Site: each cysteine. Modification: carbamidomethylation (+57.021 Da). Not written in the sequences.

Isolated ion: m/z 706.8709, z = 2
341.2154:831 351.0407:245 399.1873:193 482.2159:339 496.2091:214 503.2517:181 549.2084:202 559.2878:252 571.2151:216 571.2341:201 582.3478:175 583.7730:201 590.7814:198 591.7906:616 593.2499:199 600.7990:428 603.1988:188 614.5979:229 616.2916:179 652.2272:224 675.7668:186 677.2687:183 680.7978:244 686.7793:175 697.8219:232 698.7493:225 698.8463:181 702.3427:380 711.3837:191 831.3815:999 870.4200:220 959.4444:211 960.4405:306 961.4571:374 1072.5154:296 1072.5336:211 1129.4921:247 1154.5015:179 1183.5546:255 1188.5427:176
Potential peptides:
  LVQLQEQAEAQR - confident, 99%
Theoretical neutral mass: 1411.7419 Da; Precursor mass error: -10.4 ppm; Share of listed intensity explained: 41%; Neutral mass: 1411.727 Da; Order not fixed by the main ion series: L1-V2, Q7-A8, E9-R12
What each peak is:
503.2517 → y4
702.3427 → y6
831.3815 → y7
959.4444 → y8
1072.5336 → y9
600.7990 → y10++
341.2154 → b3
582.3478 → b5
711.3837 → b6
1183.5546 → y10-NH3
591.7906 → y10-H2O++

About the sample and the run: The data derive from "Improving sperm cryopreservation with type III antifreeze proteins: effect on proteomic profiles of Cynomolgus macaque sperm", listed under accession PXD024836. Protease: trypsin. Run on timsTOF Pro.